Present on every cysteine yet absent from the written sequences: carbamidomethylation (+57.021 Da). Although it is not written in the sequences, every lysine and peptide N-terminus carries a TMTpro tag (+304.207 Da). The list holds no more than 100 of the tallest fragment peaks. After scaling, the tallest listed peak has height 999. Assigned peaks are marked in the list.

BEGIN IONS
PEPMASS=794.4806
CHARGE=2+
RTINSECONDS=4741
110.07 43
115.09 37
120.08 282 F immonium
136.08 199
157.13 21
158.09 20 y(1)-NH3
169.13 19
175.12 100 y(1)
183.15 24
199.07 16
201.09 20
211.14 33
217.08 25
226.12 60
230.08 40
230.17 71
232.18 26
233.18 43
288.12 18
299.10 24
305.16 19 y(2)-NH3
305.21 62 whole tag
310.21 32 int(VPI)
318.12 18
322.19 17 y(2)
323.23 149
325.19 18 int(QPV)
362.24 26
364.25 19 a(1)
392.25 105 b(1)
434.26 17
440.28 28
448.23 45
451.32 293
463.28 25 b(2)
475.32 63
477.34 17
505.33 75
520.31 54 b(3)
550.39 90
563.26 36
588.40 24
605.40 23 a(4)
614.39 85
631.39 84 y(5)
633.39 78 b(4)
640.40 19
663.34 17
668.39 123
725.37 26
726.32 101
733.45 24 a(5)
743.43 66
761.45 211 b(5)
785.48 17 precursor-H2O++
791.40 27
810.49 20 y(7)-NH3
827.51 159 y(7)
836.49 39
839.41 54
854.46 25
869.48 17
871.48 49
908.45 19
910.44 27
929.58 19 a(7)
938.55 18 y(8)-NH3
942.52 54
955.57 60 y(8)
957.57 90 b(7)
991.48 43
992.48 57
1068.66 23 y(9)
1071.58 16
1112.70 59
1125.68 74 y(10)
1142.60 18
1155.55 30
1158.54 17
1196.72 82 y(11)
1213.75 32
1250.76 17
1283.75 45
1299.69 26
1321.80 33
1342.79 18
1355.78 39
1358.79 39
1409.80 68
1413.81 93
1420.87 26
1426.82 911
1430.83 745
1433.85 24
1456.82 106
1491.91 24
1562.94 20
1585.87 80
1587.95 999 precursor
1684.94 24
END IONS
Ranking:
#1 SAGLQPVPIVFR [0.99]
PTMs: only the fixed ones | Formula: C68[13C]7H123N17[15N]2O18 | Calculated monoisotopic mass: 1586.9469 Da | Error: -0.2 ppm | Backbone bonds with an ion: 8 of 11 | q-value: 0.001 | Protein: Pyruvate dehydrogenase E1 component subunit beta, mitochondrial (Pdhb, P49432) | Location: 134-145 | Organism: Rattus norvegicus | Peptide ends: one end was not made by the enzyme

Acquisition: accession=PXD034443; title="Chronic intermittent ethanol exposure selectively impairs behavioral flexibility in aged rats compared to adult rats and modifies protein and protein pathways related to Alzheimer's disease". This one is from Rattus norvegicus. Sample conditions: material: hippocampus; time: aged (70 weeks old at start); tmt mix: ethanol gavage and water gavage rats; fraction: 14. The protein sample was treated with trypsin for digestion. Data acquired on Q Exactive HF.